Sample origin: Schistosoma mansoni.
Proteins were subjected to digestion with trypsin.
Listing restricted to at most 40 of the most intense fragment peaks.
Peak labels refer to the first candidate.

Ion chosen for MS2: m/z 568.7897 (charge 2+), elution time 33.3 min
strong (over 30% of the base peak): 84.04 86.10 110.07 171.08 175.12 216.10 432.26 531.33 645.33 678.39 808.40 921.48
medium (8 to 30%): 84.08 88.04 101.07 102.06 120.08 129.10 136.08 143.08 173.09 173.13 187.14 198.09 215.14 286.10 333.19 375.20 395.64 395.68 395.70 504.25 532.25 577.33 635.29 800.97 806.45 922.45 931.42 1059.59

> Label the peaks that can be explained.
175.12,y1 +R
333.19,y3 +AS
432.26,y4 +V
531.33,y5 +V
678.39,y6 +F
806.45,y7 +Q
921.48,y8 +D
216.10,b2 +NT
198.09,b2-H2O
84.04,Imm-Q-NH3
88.04,Imm-D
101.07,Imm-Q
120.08,Imm-F

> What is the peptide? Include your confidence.
NTDQFVVASR (secure)

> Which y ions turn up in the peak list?
y1, y3, y4, y5, y6, y7 and y8.